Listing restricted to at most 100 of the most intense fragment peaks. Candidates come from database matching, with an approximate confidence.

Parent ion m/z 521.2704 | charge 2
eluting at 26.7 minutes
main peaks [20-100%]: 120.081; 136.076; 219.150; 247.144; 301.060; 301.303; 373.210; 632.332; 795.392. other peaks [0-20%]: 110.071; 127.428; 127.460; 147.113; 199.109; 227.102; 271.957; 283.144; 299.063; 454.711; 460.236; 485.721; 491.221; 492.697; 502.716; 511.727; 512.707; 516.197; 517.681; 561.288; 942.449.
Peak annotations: y1 = 147.113 | y3 = 373.210 | y4 = 460.236 | y5 = 561.288 | y6 = 632.332 | y7 = 795.392 | y8 = 942.449 | b2 = 247.144 | a2 = 219.150 | int. PE-CO = 199.109 | int. PE = 227.102 | immonium F = 120.081 | immonium Y = 136.076
Match: VFYATSPEK
Est. probability: 99%
Elemental formula: C49H72N10O15
Precursor error: +8.0 ppm
Bonds covered: 7 of 8
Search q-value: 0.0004
From protein: Aggrecan core protein (ACAN, P16112)
Protein positions: 255-263
Observed mass: 1040.526 Da
Termini: one end was not made by the enzyme
Stretches of unproven order: P7-E8

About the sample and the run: The sample was sourced from Homo sapiens. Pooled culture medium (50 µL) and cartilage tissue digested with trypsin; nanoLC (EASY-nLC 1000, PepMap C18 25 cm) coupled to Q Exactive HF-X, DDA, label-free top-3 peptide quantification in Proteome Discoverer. Sample conditions: material: articular cartilage; clinical group: normal (Collins grade 0-1); treatment: no treatment; time: 21 days culture; medium: low-glucose phenol red-free DMEM. Digest: trypsin. Instrument used: Q Exactive HF-X. Fragmentation used: HCD.